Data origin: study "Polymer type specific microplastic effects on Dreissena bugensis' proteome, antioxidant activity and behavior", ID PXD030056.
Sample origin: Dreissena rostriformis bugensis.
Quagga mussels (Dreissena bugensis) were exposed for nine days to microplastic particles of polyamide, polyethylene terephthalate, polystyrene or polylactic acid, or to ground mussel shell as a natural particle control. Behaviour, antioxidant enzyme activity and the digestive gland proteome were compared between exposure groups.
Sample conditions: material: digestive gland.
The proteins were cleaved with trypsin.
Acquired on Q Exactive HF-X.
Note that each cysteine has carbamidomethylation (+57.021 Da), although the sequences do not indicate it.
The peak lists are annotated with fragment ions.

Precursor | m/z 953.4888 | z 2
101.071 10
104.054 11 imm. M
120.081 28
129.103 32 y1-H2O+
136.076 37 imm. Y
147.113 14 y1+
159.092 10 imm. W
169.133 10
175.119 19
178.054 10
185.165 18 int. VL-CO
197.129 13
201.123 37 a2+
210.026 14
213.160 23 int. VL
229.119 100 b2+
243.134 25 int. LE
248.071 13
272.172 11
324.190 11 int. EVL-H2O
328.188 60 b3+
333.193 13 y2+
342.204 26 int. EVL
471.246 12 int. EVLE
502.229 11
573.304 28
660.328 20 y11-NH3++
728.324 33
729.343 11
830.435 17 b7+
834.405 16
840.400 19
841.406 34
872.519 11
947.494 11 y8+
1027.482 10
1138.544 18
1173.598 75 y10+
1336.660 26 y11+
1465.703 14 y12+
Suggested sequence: VEVLEYPELGMEAIWK, probability 0.99
Mods: none
Precursor mass error: +1.9 ppm
Intensity explained: 65%
Residues whose order the peaks leave open: V1-E2, L9-I14